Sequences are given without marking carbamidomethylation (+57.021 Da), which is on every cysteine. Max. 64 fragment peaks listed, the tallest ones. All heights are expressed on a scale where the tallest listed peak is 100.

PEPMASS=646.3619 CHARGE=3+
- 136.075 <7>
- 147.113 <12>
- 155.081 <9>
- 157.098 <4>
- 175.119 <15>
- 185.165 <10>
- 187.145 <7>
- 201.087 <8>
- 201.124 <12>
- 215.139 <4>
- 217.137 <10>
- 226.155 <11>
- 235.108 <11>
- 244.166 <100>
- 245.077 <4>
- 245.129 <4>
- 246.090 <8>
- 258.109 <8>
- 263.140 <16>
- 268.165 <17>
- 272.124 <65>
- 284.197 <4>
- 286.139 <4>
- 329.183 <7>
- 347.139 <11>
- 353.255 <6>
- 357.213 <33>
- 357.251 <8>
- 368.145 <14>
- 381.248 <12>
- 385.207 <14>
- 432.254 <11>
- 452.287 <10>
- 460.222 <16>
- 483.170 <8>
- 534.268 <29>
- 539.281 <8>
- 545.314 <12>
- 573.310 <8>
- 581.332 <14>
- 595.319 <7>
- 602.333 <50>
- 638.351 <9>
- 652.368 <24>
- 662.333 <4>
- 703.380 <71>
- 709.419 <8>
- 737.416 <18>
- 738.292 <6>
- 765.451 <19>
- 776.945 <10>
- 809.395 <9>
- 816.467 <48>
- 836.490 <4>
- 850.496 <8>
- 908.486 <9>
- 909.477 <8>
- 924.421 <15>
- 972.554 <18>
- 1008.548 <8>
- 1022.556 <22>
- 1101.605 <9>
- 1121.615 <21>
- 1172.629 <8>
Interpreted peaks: 147.113 y1 +K, 244.166 y2 +P, 357.251 y3 +I, 545.314 y5 +GM, 602.333 y6 +G, 703.380 y7 +T, 816.467 y8 +I, 972.554 y10 +GV, 1101.605 y11 +E, 1172.629 y12 +A, 776.945 y16(2+), 157.098 b2 +VG, 272.124 b3 +D, 385.207 b4 +I, 539.281 b6 +PG, 652.368 b7 +L, 765.451 b8 +I, 836.490 b9 +A, 1022.556 b11 +EG, 1121.615 b12 +V, 226.155 y2-H2O, 357.213 a4, 155.081 internal PG, 187.145 internal IT-CO, 201.087 internal AE, 215.139 internal IT, 246.090 internal GGM, 258.109 internal AEG, 268.165 internal IPG, 284.197 internal GLI, 286.139 internal GDI, 329.183 internal ITGG, 347.139 internal TGGM, 381.248 internal IPGL, 452.287 internal PGLIA, 581.332 internal PGLIAE
Top hit: VGDIPGLIAEGVITGGMIPK
ID confidence: 0.99
Mods: none | Elemental formula: C87H149N21O26S | Calculated mass: 1936.0703 Da | Precursor error: -3.3 ppm | Matched intensity: 70% | Bond coverage: 16 of 19 | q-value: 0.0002 | From protein: Acetylglutamate kinase (argB, A0A3G8M0Z5) | Residues: 227-246 | Residues the ladder does not order: V1-G2, P5-G6, G16-M17

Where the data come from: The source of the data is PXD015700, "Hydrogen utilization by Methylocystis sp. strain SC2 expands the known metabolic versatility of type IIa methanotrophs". Species sampled: Methylocystis hydrogenophila. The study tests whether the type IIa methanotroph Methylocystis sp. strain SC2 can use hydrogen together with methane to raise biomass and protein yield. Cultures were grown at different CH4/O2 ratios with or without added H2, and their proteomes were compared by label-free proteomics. Sample details: strain: SC2; material: cells. The protein sample was treated with trypsin for digestion. Mass spectrometer used: Q Exactive.